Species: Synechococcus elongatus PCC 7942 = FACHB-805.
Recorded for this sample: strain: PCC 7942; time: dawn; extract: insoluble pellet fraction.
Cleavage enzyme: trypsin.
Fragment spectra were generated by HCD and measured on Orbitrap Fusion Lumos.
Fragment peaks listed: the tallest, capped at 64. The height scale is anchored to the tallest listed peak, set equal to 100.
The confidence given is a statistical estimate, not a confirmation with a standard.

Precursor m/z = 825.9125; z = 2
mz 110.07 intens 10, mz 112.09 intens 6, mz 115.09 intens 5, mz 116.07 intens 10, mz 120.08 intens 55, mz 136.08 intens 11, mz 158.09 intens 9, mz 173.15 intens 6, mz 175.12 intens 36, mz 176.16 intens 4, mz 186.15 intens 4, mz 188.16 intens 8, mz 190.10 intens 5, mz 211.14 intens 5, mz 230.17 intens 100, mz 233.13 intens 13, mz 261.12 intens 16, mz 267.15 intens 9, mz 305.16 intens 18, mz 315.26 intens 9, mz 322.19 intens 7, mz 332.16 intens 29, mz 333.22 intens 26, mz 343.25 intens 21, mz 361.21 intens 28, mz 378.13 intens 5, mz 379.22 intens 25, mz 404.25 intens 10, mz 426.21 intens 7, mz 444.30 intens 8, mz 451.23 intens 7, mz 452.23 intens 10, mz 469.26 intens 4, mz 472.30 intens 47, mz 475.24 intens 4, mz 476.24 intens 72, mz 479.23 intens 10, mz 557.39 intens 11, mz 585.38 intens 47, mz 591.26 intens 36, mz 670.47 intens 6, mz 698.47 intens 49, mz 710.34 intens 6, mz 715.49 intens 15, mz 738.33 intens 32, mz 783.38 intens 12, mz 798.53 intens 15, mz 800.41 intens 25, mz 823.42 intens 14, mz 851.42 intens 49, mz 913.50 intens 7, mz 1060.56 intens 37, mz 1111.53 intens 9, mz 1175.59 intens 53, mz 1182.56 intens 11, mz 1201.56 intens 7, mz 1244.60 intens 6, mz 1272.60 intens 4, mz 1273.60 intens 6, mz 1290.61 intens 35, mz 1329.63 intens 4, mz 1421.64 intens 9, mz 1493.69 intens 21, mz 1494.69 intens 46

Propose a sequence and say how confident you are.
* [+229.1629]-MN[+0.9840]DFLPYAFFR: 99%

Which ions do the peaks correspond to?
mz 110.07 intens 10 n/a, mz 112.09 intens 6 immonium R-NH3, mz 115.09 intens 5 n/a, mz 116.07 intens 10 n/a, mz 120.08 intens 55 immonium F, mz 136.08 intens 11 immonium Y, mz 158.09 intens 9 y1-NH3, mz 173.15 intens 6 n/a, mz 175.12 intens 36 y1, mz 176.16 intens 4 n/a, mz 186.15 intens 4 n/a, mz 188.16 intens 8 n/a, mz 190.10 intens 5 n/a, mz 211.14 intens 5 int. LP, mz 230.17 intens 100 whole tag, mz 233.13 intens 13 int. PY-CO, mz 261.12 intens 16 int. PY, mz 267.15 intens 9 n/a, mz 305.16 intens 18 y2-NH3, mz 315.26 intens 9 n/a, mz 322.19 intens 7 y2, mz 332.16 intens 29 int. PYA, mz 333.22 intens 26 a1, mz 343.25 intens 21 n/a, mz 361.21 intens 28 b1, mz 378.13 intens 5 int. N[+0.9840]DF, mz 379.22 intens 25 n/a, mz 404.25 intens 10 n/a, mz 426.21 intens 7 n/a, mz 444.30 intens 8 n/a, mz 451.23 intens 7 n/a, mz 452.23 intens 10 y3-NH3, mz 469.26 intens 4 y3, mz 472.30 intens 47 n/a, mz 475.24 intens 4 n/a, mz 476.24 intens 72 b2, mz 479.23 intens 10 int. PYAF, mz 557.39 intens 11 n/a, mz 585.38 intens 47 n/a, mz 591.26 intens 36 b3, mz 670.47 intens 6 n/a, mz 698.47 intens 49 n/a, mz 710.34 intens 6 a4, mz 715.49 intens 15 n/a, mz 738.33 intens 32 b4, mz 783.38 intens 12 y6-NH3, mz 798.53 intens 15 n/a, mz 800.41 intens 25 y6, mz 823.42 intens 14 a5, mz 851.42 intens 49 b5, mz 913.50 intens 7 y7, mz 1060.56 intens 37 y8, mz 1111.53 intens 9 b7, mz 1175.59 intens 53 y9, mz 1182.56 intens 11 b8, mz 1201.56 intens 7 n/a, mz 1244.60 intens 6 n/a, mz 1272.60 intens 4 y10-H2O, mz 1273.60 intens 6 y10-NH3, mz 1290.61 intens 35 y10, mz 1329.63 intens 4 b9, mz 1421.64 intens 9 n/a, mz 1493.69 intens 21 n/a, mz 1494.69 intens 46 n/a

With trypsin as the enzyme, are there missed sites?
There are none.